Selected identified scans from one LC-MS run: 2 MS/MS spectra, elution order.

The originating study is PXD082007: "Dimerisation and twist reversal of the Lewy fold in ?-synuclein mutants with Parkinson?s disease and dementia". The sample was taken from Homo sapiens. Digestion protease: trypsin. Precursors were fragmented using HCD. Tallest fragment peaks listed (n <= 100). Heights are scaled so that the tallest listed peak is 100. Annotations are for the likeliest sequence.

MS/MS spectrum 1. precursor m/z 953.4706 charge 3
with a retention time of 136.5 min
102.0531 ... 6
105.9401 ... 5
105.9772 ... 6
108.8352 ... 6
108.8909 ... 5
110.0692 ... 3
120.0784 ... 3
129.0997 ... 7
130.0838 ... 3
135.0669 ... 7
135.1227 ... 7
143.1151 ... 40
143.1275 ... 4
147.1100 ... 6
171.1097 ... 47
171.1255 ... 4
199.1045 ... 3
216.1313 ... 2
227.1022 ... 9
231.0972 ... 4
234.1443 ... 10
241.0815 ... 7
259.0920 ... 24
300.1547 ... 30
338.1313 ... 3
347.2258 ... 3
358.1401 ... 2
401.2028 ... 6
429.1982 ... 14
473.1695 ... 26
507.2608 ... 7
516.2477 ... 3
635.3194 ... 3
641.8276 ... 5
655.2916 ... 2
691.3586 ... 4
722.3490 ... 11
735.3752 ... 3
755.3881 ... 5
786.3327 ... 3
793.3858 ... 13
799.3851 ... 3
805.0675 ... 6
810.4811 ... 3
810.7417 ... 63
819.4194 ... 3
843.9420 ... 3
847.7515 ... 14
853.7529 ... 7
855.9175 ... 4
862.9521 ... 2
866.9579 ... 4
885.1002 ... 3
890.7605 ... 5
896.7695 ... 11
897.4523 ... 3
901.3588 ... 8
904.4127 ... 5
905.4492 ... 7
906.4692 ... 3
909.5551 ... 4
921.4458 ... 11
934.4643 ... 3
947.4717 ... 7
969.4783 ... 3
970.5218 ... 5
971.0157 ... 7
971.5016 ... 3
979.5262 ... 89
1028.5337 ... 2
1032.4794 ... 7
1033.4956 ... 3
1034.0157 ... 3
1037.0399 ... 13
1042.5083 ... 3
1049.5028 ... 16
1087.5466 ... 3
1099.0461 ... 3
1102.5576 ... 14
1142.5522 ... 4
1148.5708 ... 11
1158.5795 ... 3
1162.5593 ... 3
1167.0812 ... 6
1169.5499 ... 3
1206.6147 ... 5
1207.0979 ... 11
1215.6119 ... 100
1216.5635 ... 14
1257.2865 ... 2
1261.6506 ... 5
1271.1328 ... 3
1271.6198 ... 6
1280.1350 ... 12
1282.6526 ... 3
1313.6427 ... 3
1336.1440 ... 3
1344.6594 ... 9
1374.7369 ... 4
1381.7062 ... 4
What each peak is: 147.1100 (y1), 234.1443 (y2), 347.2258 (y3), 507.2608 (y4), 635.3194 (y5), 722.3490 (y6), 793.3858 (y7), 921.4458 (y8), 1049.5028 (y9), 1148.5708 (y10), 1261.6506 (y11), 1374.7369 (y12), 866.9579 (y15^2+), 979.5262 (y17^2+), 1037.0399 (y18^2+), 1102.5576 (y19^2+), 1167.0812 (y20^2+), 1215.6119 (y21^2+), 1280.1350 (y22^2+), 853.7529 (y22^3+), 1344.6594 (y23^2+), 896.7695 (y23^3+), 934.4643 (y24^3+), 171.1097 (b2), 300.1547 (b3), 429.1982 (b4), 655.2916 (b6), 786.3327 (b7), 901.3588 (b8), 799.3851 (b14^2+), 855.9175 (b15^2+), 905.4492 (b16^2+), 969.4783 (b17^2+), 130.0838 (y1-NH3), 216.1313 (y2-H2O), 904.4127 (y8-NH3), 1032.4794 (y9-NH3), 516.2477 (y9-H2O^2+), 970.5218 (y17-H2O^2+), 971.0157 (y17-NH3^2+), 1028.5337 (y18-NH3^2+), 1158.5795 (y20-NH3^2+), 1206.6147 (y21-H2O^2+), 1207.0979 (y21-NH3^2+), 1271.1328 (y22-H2O^2+), 1271.6198 (y22-NH3^2+), 1336.1440 (y23-NH3^2+), 143.1151 (a2), 401.2028 (a4), 947.4717 (precursor-H2O^3+), 227.1022 (int(EP)), 231.0972 (int(EE-CO)), 241.0815 (int(EE-H2O)), 259.0920 (int(EE)), 358.1401 (int(PEM)), 473.1695 (int(PEMD))
Best candidate: GLEEPEMDPKSRDLLVQQASQC[+57.0215]LSK
Probability: 0.99
Modified residues: carbamidomethylation on C22; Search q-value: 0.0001; Protein match: Heterogeneous nuclear ribonucleoprotein U-like protein 2 (HNRNPUL2, Q1KMD3); Residues: 497-521

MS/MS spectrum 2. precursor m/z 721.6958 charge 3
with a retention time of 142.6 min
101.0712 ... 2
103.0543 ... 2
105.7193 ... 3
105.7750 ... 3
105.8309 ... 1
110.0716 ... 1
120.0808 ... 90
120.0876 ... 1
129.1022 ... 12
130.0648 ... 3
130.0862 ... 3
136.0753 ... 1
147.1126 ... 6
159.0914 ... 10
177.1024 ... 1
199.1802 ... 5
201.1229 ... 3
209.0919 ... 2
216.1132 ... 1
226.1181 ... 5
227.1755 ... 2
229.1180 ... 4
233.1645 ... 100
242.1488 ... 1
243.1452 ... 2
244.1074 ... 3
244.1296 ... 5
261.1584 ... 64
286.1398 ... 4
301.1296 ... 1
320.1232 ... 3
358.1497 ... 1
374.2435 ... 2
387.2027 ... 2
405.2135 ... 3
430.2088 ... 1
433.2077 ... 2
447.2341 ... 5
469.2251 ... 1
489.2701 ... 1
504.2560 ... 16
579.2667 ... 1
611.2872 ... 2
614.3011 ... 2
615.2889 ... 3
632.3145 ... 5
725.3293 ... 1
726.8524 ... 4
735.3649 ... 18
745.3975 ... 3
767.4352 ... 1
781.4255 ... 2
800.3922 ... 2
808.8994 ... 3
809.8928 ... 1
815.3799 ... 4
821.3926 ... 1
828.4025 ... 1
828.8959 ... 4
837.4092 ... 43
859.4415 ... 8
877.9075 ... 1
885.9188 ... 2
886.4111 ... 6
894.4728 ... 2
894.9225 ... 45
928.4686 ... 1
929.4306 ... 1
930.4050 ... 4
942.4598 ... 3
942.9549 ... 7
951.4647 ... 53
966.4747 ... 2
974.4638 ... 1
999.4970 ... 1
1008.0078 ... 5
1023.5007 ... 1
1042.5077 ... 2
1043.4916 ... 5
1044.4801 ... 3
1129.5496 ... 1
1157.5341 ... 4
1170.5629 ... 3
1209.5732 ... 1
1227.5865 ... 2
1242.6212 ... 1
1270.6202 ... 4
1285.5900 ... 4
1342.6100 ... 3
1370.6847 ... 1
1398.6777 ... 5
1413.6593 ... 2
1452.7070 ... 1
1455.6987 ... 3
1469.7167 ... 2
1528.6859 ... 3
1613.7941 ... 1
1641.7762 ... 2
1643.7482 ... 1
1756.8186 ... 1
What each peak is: 147.1126 (y1), 447.2341 (y3), 504.2560 (y4), 632.3145 (y5), 745.3975 (y6), 859.4415 (y7), 974.4638 (y8), 1469.7167 (y12), 735.3649 (y12^2+), 808.8994 (y13^2+), 837.4092 (y14^2+), 894.9225 (y15^2+), 1008.0078 (y17^2+), 261.1584 (b2), 374.2435 (b3), 489.2701 (b4), 951.4647 (b16^2+), 129.1022 (y1-H2O), 130.0862 (y1-NH3), 243.1452 (y2-H2O), 244.1296 (y2-NH3), 430.2088 (y3-NH3), 615.2889 (y5-NH3), 1452.7070 (y12-NH3), 726.8524 (y12-NH3^2+), 800.3922 (y13-NH3^2+), 828.4025 (y14-H2O^2+), 828.8959 (y14-NH3^2+), 885.9188 (y15-H2O^2+), 886.4111 (y15-NH3^2+), 942.4598 (b16-H2O^2+), 942.9549 (b16-NH3^2+), 233.1645 (a2), 199.1802 (int(LI-CO)), 201.1229 (int(ID-CO)), 216.1132 (int(GW-CO)), 227.1755 (int(LI)), 229.1180 (int(ID)), 242.1488 (int(LQ)), 244.1074 (int(GW)), 286.1398 (int(IDG)), 301.1296 (int(WN)), 320.1232 (int(DGF)), 358.1497 (int(GWN)), 433.2077 (int(IDGF)), 611.2872 (int(PRNQD)), 725.3293 (int(PRNQDN)), 101.0712 (imm Q), 120.0808 (imm F), 159.0914 (imm W)
Best candidate: FLIDGFPRNQDNLQGWNK with an M+1 precursor
Probability: 0.90
Modified residues: none